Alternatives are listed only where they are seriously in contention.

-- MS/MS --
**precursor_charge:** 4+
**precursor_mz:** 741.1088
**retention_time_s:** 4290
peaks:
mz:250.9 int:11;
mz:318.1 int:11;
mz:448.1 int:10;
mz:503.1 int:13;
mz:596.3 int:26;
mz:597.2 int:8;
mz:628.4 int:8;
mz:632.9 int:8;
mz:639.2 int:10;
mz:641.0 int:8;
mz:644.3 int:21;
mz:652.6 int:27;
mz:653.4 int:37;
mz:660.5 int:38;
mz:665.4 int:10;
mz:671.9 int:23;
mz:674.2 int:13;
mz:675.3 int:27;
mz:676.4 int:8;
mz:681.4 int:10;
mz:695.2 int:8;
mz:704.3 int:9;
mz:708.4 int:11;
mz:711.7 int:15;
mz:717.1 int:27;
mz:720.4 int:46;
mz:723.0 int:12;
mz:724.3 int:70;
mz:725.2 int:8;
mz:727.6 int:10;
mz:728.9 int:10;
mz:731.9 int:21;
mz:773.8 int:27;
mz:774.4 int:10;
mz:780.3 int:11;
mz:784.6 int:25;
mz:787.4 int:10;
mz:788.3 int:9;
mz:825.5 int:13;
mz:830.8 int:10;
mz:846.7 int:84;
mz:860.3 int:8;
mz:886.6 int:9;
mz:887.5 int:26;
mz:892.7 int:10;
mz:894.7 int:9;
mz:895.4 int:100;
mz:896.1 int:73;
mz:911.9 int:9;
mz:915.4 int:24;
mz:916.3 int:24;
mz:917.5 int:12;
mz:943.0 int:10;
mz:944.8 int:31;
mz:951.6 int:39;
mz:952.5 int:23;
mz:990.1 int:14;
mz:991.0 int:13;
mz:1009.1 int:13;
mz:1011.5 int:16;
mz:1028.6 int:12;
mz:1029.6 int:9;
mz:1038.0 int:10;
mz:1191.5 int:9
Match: YRDVAEC(+57.02)GPQQELDLNSPRNTTLER - 0.45 or ERLFIDDLPDLEDAEGTDVSVEDQIK - 0.05 or something else - 0.50
Peak identities (top candidate): 596.3 y15^3+ | 708.4 y12^2+ or b12-18^2+ | 773.8 b13^2+ | 944.8 b16^2+ | 951.6 b8 | 952.5 b8 isotope

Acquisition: The enzyme used for digestion was trypsin. The fragments were produced by CID. Expect fragment mass errors of up to 0.5 m/z.